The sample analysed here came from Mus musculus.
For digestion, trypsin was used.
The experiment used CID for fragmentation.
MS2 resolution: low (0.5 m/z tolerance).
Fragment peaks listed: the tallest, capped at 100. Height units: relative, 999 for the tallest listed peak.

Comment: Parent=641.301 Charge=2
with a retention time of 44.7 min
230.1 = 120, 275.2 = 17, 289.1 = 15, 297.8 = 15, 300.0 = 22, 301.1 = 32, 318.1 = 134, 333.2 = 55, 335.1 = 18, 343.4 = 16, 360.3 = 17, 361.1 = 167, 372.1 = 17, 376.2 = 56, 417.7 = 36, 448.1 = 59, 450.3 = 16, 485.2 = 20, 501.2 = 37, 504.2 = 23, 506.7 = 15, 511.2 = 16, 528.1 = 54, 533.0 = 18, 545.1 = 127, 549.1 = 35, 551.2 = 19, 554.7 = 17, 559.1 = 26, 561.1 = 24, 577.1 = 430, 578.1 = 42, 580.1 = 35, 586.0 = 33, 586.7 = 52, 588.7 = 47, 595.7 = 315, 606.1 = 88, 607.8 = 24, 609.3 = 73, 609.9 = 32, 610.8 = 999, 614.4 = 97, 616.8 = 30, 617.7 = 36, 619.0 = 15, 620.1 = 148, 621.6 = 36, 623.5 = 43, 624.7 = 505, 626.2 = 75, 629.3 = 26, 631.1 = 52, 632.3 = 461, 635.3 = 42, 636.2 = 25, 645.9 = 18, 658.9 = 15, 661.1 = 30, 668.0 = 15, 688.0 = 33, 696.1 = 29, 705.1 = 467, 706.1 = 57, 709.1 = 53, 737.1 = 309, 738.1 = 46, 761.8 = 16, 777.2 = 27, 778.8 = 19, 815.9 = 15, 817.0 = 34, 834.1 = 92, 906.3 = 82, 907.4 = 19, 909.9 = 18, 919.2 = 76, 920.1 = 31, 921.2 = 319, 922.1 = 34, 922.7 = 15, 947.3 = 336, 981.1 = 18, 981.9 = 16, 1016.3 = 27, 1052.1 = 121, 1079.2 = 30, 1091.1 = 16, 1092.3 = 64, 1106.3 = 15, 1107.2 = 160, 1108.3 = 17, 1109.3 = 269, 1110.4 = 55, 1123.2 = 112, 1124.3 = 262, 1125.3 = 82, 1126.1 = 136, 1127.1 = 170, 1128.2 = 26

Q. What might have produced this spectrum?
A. [TMT6plex]-MSEC[Carbamidomethyl]PIC[Carbamidomethyl]R (confident)

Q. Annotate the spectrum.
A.
m/z 705.1: y5
m/z 632.3: p-H2O 2+
m/z 577.1: b3
m/z 947.3: b6
m/z 921.2: y7
m/z 737.1: b4
m/z 361.1: b1
m/z 1107.2: b7
m/z 545.1: y4
m/z 834.1: y6 or b5
m/z 919.2: a6
m/z 706.1: y5 iso1
m/z 528.1: y4-NH3
m/z 709.1: a4
m/z 738.1: b4 iso1
m/z 578.1: b3 iso1
m/z 549.1: a3
m/z 922.1: y7 iso1
m/z 688.0: y5-NH3
m/z 559.1: b3-H2O
m/z 1108.3: b7 iso1

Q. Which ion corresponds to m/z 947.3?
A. Ion b6 is the peak at m/z 947.3: the first 6 residues (MSECPI), charge 1+.

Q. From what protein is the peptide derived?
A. E3 ubiquitin-protein ligase MIB1 (Mib1, Q80SY4), residues 989 to 996; the same sequence is also encoded elsewhere (other genes: 1).